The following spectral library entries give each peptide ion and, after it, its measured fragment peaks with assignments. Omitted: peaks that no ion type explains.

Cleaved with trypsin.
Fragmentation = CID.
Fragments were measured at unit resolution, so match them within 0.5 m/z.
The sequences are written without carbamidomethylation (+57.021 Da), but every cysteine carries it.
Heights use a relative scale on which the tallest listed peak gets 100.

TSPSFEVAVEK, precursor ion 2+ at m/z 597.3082
446.28 2 y4
503.32 100 y9++
674.39 3 y6
821.37 5 y7
908.45 5 y8
918.41 2 b9
988.49 2 y9-NH3
989.47 2 y9-NH3 isotope
1005.47 12 y9
1006.52 4 y9 isotope
Conf.: firm

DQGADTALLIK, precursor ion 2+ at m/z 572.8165
226.14 6 b2-H2O
227.12 7 b2-NH3
244.16 19 b2
260.26 7 y2
301.12 10 b3
355.21 6 b4-NH3
372.27 6 b4
373.37 11 y3
486.39 9 y4
487.24 6 b5
658.50 16 y6
772.46 7 b8
773.52 43 y7
774.49 12 y7 isotope
844.56 12 y8
845.56 4 y8 isotope
883.52 3 y9-H2O
885.48 6 b9
901.55 100 y9
902.55 33 y9 isotope
998.51 6 b10
999.53 3 b10 isotope
Conf.: firm

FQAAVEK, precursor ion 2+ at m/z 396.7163
147.15 1 y1
314.36 3 y6-H2O++
446.41 9 y4
447.33 2 y4 isotope
517.33 100 y5
518.31 20 y5 isotope
628.42 15 y6-NH3 or b6-H2O
645.42 6 y6
646.42 3 b6
Conf.: good
Not ruled out: M[+15.9949]KAEGLK | speculative

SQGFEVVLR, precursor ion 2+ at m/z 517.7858
175.13 4 y1
199.09 3 b2-NH3
216.11 16 b2
273.16 5 b3
288.27 9 y2
387.35 19 y3
388.36 4 y3 isotope
532.22 3 b5-NH3
549.25 3 b5
615.41 34 y5
616.42 6 y5 isotope
631.32 6 b6-NH3
747.42 3 b7
762.48 13 y6
763.47 3 y6 isotope
819.48 100 y7
820.47 23 y7 isotope
Conf.: firm